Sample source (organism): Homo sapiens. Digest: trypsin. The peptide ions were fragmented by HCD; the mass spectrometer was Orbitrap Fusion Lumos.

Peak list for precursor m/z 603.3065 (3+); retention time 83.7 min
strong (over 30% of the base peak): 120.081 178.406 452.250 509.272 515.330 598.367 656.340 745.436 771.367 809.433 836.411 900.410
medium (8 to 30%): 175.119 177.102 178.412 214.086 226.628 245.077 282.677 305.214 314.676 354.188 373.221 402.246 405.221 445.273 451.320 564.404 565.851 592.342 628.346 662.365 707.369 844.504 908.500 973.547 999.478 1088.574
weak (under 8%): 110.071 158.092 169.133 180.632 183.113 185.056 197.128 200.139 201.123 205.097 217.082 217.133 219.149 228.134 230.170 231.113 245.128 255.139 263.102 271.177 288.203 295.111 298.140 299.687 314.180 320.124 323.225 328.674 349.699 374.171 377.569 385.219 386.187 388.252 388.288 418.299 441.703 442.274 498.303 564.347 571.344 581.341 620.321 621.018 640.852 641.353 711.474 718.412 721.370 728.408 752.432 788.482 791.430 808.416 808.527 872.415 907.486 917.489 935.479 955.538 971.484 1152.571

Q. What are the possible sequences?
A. (tmtpro)-M(ox)GFDEVFM(ox)INLR 99%

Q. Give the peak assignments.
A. 175.12 (y1); 288.20 (y2); 402.25 (y3); 515.33 (y4); 662.37 (y5); 809.43 (y6); 405.22 (y6(2+)); 908.50 (y7); 1152.57 (y9); 452.25 (b1); 509.27 (b2); 656.34 (b3); 771.37 (b4); 900.41 (b5); 999.48 (b6); 158.09 (y1-17); 271.18 (y2-17); 385.22 (y3-17); 498.30 (y4-17); 598.37 (y5-64); 745.44 (y6-64); 373.22 (y6-64(2+)); 844.50 (y7-64); 973.55 (y8-64); 1088.57 (y9-64); 445.27 (b2-64); 592.34 (b3-64); 707.37 (b4-64); 836.41 (b5-64); 935.48 (b6-64); 628.35 (a3); 872.42 (a5); 971.48 (a6); 177.10 (internal-GF-28); 200.14 (internal-IN-28); 205.10 (internal-GF); 217.08 (internal-DE-28); 228.13 (internal-IN); 245.08 (internal-DE); 263.10 (internal-FD); 295.11 (internal-FM(ox)); 320.12 (internal-GFD); 120.08 (immonium F); 305.21 (intact tag)

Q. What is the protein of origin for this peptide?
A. Procollagen galactosyltransferase 1 (COLGALT1, Q8NBJ5), residues 338 to 349.

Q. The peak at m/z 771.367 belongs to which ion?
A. Identity of m/z 771.367: b4 - the first 4 residues (MGFD), charge 1+.